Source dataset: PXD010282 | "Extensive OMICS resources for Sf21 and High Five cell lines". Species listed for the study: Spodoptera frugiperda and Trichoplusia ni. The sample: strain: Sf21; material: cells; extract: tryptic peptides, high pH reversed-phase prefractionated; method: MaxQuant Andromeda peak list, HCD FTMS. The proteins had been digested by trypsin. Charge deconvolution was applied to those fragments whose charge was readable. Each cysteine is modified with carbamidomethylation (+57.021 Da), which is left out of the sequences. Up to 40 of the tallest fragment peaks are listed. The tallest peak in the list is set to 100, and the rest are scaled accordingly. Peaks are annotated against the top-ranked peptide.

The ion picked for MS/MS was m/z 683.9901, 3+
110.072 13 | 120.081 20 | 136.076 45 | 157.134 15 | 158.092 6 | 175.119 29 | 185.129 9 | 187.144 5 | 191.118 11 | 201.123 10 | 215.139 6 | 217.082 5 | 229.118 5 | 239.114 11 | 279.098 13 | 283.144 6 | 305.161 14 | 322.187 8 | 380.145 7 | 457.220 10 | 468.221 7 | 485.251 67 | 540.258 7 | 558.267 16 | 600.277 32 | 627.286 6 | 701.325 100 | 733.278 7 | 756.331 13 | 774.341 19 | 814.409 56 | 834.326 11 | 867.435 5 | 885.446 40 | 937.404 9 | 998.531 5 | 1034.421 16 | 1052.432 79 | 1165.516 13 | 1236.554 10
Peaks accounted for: 110.072 (H immonium), 120.081 (F immonium), 136.076 (Y immonium), 157.134 (internal LA-CO), 158.092 (y1-NH3), 175.119 (y1), 185.129 (internal LA), 187.144 (internal IT-CO), 191.118 (a2), 201.123 (internal DL-CO), 215.139 (internal IT), 217.082 (internal SE), 229.118 (internal DL), 239.114 (internal TH), 279.098 (internal YD), 305.161 (y2-NH3), 322.187 (y2), 380.145 (internal SEY), 457.220 (b4), 468.221 (y3-NH3), 485.251 (y3), 540.258 (b5-H2O), 558.267 (b5), 600.277 (y4), 627.286 (b6-H2O), 701.325 (y5), 756.331 (b7-H2O), 774.341 (b7), 814.409 (y6), 867.435 (y7-H2O), 885.446 (y7), 937.404 (b8), 998.531 (y8), 1034.421 (b9-H2O), 1052.432 (b9), 1165.516 (b10), 1236.554 (b11)
Candidate sequences:
1. AFTHTSEYDLAITDYFR - secure
Chemical formula: C94H132N22O30
Matched intensity: 97%
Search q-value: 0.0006
Residues the ladder does not order: A1-H4, S6-E7